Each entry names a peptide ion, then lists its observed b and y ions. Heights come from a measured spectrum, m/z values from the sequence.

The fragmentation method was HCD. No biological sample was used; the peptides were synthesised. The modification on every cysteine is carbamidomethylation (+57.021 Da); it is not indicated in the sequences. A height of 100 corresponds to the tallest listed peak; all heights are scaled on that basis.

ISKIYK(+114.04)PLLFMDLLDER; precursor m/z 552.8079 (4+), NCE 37
[175.119,23] <y1>;
[201.123,15] <b2>;
[266.640,3] <y4++>;
[304.162,100] <y2>;
[323.182,1] <y5++>;
[329.218,9] <b3>;
[419.188,65] <y3>;
[442.302,14] <b4>;
[529.324,3] <b8++>;
[532.273,58] <y4>;
[585.866,3] <b9++>;
[605.366,10] <b5>;
[645.357,32] <y5>;
[659.400,3] <b10++>;
[760.384,42] <y6>;
[847.504,13] <b6>;
[891.424,14] <y7>;
[944.556,6] <b7>;
[1038.492,6] <y8>;
[1057.641,10] <b8>;
[1151.577,2] <y9>;
[1170.724,4] <b9>;
[1317.793,1] <b10>

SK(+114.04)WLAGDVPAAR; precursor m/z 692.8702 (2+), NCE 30
[175.119,7] <y1>;
[246.156,2] <y2>;
[317.193,2] <y3>;
[330.177,36] <b2>;
[414.246,36] <y4>;
[513.314,54] <y5>;
[516.257,41] <b3>;
[528.285,1] <y10++>;
[570.296,8] <b10++>;
[628.341,9] <y6>;
[629.341,24] <b4>;
[649.354,4] <y11++>;
[685.363,70] <y7>;
[700.378,16] <b5>;
[756.400,99] <y8>;
[757.399,36] <b6>;
[869.484,75] <y9>;
[872.426,3] <b7>;
[971.495,6] <b8>;
[1055.563,100] <y10>

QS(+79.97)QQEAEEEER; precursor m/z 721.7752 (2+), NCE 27
[175.119,14] <y1>;
[296.064,8] <b2>;
[304.162,29] <y2>;
[424.123,5] <b3>;
[433.204,29] <y3>;
[510.217,8] <y8++>;
[562.247,54] <y4>;
[681.224,6] <b5>;
[691.289,68] <y5>;
[762.326,100] <y6>;
[891.369,80] <y7>;
[1019.428,37] <y8>;
[1147.486,15] <y9>

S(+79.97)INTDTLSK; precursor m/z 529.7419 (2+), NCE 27
[147.113,5] <y1>;
[234.145,10] <y2>;
[281.090,4] <b2>;
[347.229,3] <y3>;
[389.701,9] <y7++>;
[395.133,1] <b3>;
[446.243,2] <y8++>;
[448.277,8] <y4>;
[563.304,14] <y5>;
[664.351,47] <y6>;
[778.394,100] <y7>;
[891.478,5] <y8>

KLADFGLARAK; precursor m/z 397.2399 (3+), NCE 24
[147.113,23] <y1>;
[218.150,2] <y2>;
[223.148,5] <y4++>;
[242.186,9] <b2>;
[279.690,13] <y5++>;
[308.200,14] <y6++>;
[316.674,3] <b6++>;
[373.216,3] <b7++>;
[374.251,6] <y3>;
[381.735,60] <y7++>;
[428.250,34] <b4>;
[439.248,11] <y8++>;
[445.288,68] <y4>;
[474.767,69] <y9++>;
[486.785,2] <b9++>;
[522.303,7] <b10++>;
[531.309,100] <y10++>;
[558.372,20] <y5>;
[575.319,7] <b5>;
[615.394,24] <y6>;
[632.340,30] <b6>;
[745.424,4] <b7>;
[762.462,5] <y7>;
[877.489,5] <y8>;
[948.526,2] <y9>

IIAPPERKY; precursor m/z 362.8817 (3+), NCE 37
[182.081,2] <y1>;
[227.175,5] <b2>;
[310.176,4] <y2>;
[346.690,31] <y5++>;
[395.216,37] <y6++>;
[466.277,12] <y3>;
[595.320,8] <y4>;
[692.373,100] <y5>;
[789.425,15] <y6>;
[860.462,2] <y7>